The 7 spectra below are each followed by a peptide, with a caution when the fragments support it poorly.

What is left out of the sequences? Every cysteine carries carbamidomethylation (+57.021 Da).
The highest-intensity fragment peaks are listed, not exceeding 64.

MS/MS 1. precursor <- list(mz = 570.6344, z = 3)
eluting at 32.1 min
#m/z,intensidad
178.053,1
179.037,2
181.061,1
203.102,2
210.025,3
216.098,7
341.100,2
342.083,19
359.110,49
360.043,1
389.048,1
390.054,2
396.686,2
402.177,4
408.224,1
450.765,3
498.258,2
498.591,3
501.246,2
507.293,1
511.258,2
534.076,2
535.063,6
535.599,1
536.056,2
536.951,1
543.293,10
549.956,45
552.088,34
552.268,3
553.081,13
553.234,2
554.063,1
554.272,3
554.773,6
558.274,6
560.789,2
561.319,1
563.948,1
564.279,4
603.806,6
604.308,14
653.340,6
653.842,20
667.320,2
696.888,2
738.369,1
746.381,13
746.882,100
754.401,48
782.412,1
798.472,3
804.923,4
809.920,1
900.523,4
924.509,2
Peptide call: TTN(deam)GNIHAPVLMLAEK 30%
Marked peaks: y8 = 900.52, y8++ = 450.77, y13++ = 696.89, y14++ = 754.40, y15++ = 804.92, y15+++ = 536.95, b2 = 203.10, b8-H2O++ = 396.69

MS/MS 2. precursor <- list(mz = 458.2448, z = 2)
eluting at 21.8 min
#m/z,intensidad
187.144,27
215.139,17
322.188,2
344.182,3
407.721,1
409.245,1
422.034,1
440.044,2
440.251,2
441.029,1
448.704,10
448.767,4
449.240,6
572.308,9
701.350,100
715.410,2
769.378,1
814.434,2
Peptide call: TLEYYVK 99%
Marked peaks: y3 = 409.25, y4 = 572.31, y5 = 701.35, y6 = 814.43, y6++ = 407.72, b2 = 215.14, b3 = 344.18, b6 = 769.38, a2 = 187.14, p-H2O++ = 449.24

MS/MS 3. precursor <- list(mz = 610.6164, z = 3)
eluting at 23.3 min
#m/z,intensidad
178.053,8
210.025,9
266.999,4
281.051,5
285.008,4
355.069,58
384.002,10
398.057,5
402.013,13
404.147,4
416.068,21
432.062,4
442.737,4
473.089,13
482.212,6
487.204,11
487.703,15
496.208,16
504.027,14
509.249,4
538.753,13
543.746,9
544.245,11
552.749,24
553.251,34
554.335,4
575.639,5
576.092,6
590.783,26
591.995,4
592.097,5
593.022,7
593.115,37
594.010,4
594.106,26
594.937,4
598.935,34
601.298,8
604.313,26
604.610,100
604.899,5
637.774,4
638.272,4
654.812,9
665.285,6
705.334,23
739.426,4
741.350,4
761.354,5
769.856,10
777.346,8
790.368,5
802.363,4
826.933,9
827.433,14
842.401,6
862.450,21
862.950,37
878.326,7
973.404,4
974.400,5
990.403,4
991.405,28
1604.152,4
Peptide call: QYETQYNLHDVYEK 85%
Marked peaks: y6 = 790.37, y8++ = 509.25, y9++ = 590.78, y10++ = 654.81, y11++ = 705.33, y12++ = 769.86, b3-NH3 = 404.15, b10-H2O++ = 637.77, p-H2O+++ = 604.61, b10-H2O++ 13C = 638.27

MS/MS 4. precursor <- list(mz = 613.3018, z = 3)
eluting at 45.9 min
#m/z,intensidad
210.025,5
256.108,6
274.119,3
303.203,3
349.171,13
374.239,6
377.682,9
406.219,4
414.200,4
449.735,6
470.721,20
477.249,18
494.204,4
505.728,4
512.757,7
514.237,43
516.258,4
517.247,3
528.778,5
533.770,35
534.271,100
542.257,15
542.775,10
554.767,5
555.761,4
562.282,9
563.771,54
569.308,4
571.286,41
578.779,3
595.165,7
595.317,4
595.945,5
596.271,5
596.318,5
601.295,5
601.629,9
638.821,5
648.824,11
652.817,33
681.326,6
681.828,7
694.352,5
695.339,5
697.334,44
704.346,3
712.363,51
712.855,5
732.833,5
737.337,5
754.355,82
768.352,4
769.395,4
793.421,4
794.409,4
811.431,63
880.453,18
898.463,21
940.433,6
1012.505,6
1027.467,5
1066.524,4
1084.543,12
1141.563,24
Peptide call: TTTFLQTSSSTFGGGSTR at M+2 60%
Marked peaks: y5 = 477.25, y6 = 534.27, b7 = 793.42, b8 = 880.45, y6-H2O = 516.26, y6-NH3 = 517.25, y12-H2O++ = 563.77

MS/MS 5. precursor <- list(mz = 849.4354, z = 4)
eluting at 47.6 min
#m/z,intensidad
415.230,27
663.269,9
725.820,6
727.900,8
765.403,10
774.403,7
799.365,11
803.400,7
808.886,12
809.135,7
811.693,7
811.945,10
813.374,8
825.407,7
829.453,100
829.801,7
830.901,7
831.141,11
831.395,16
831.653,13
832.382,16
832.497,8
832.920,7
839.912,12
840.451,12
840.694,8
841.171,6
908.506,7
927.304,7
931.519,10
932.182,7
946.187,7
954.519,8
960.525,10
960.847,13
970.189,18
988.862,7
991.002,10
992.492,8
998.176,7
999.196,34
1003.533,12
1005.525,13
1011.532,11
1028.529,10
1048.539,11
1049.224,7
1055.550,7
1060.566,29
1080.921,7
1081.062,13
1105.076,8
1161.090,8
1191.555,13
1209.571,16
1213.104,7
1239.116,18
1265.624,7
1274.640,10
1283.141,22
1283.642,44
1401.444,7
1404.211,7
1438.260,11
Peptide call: EEQPDLLVVDSIQTIYHPEISSAPGSVSQVR at M+1 55%
Marked peaks: y8 = 829.45, y8++ = 415.23, y19++ = 1028.53, b7 = 825.41, b17++ = 991.00, b23++ = 1283.14, b9-H2O = 1005.53, b22-NH3++ = 1239.12, b23-NH3++ = 1274.64, b23++ 13C = 1283.64

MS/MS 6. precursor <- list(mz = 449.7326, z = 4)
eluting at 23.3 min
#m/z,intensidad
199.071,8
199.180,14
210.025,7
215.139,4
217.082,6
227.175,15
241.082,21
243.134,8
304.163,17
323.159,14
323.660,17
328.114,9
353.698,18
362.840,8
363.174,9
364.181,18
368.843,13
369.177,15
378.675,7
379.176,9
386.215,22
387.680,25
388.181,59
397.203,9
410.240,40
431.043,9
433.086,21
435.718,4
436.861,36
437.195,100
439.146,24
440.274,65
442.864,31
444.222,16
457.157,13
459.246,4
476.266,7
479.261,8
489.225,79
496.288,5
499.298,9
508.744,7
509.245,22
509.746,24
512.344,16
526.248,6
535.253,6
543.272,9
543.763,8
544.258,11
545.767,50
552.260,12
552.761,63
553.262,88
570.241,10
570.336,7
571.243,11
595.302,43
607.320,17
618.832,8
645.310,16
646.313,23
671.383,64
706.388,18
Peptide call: HIEVQVIGDEHGNIVH 25%
Marked peaks: y9++ = 489.23, y10++ = 545.77, y10+++ = 364.18, y11++ = 595.30, y11+++ = 397.20, b4 = 479.26, b5 = 607.32, b5++ = 304.16, b6 = 706.39, b6++ = 353.70, b7++ = 410.24

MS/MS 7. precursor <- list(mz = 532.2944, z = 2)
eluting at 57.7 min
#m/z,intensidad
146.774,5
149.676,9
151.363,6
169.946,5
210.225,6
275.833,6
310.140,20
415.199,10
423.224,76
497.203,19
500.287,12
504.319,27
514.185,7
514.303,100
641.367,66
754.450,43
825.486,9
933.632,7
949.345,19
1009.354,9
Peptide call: VEWIILAGY 98%
Marked peaks: y3 = 310.14, y4 = 423.22, b3 = 415.20, b5 = 641.37, b6 = 754.45, b7 = 825.49

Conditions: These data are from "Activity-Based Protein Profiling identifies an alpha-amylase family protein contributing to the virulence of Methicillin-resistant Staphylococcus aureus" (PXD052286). The sample originates from Staphylococcus aureus. The sample: strain: USA300 JE2; material: cells; medium: tryptic soy agar with 100 mM MgCl2; time: 24 h growth; extract: streptavidin enrichment of probe-labelled proteins. enzyme=trypsin. For these measurements the instrument was LTQ Orbitrap and fragmentation was done by CID.